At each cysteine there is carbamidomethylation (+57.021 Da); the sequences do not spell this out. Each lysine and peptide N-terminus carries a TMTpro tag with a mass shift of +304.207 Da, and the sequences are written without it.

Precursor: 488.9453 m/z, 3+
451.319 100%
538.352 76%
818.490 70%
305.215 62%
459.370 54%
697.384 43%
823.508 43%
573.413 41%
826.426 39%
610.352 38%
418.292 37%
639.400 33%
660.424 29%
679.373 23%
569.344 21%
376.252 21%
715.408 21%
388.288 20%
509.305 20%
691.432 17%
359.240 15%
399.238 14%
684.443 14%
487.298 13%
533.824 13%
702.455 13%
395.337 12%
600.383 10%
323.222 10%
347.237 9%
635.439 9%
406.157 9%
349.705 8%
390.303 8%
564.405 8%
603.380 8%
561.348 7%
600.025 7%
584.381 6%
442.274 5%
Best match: FGTSETSK - 0.99
Modified residues: only the fixed ones; Calculated monoisotopic mass: 1463.8117 Da; Share of listed intensity explained: 43%; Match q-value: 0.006; Taxon: Homo sapiens
Annotated peaks: 451.319: y1; 538.352: y2; 305.215: tag ion; 697.384: b4; 826.426: b5; 610.352: b3; 639.400: y3; 679.373: b4-H2O; 509.305: b2

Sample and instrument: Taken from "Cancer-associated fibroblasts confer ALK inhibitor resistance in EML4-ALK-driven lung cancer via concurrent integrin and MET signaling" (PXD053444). The analysed material came from Homo sapiens. Experimental condition: run type: fraction series; extract: whole proteome (no phospho-enrichment); tmt channels: vehicle (DMSO) or ALK inhibitor (AL1), monoculture or coculture with fibroblasts, 4 replicates each; fraction: 17. Digestion of the proteins employed trypsin. The spectra were recorded on Q Exactive.